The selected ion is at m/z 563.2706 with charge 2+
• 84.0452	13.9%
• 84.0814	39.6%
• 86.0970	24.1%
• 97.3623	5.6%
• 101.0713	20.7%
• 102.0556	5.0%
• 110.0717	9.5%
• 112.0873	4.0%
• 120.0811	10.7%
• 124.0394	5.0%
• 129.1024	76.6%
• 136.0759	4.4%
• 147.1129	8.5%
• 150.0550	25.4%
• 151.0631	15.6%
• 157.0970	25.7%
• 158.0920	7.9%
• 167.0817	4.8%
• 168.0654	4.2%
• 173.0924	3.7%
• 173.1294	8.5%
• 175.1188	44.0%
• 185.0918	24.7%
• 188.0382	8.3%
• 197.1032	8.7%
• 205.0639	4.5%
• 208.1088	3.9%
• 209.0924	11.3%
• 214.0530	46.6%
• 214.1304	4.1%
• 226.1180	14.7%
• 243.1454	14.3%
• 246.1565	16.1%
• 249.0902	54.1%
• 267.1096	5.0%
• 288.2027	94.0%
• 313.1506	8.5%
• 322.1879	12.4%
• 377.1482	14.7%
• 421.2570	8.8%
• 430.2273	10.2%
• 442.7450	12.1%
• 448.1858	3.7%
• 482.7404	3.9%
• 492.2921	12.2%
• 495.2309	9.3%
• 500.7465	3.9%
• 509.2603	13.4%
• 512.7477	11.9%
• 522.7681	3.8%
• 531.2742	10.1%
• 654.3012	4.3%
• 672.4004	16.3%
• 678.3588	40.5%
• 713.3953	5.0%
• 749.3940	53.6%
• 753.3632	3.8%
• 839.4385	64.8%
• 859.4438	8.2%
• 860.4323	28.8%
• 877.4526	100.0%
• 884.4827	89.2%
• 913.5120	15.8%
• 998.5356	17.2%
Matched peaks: 877.45: y8, 249.09: b2, 749.39: y7, 175.12: y1, 678.36: y6, 860.43: y8-NH3, 185.09: b2-CH4SO, 101.07: imm. Q, 377.15: b3, 84.05: imm. Q-NH3, 322.19: y2, 492.29: y4, 512.75: y9 2+, 120.08: imm. F, 430.23: y8-H2O 2+, 531.27: p-CH4SO 2+, 421.26: y3, 313.15: b3-CH4SO, 859.44: y8-H2O, 158.09: y1-NH3, 112.09: imm. R-NH3, 448.19: b4
Proposed peptide: TM[Oxidation]QADAAVFR
Certainty: confident, 99%
Alternatives: none in contention
Modified residues: oxidation on M2
Calculated monoisotopic mass: 1124.5284 Da
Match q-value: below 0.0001
Neutral mass: 1124.527 Da

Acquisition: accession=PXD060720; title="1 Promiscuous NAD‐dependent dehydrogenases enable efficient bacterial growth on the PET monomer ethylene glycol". This sample is of Paracoccus denitrificans SD1 origin. Conditions of this sample: material: cells. Peptides were produced with trypsin as the protease. The fragmentation method was HCD, and the measurements were made on Orbitrap Exploris 480.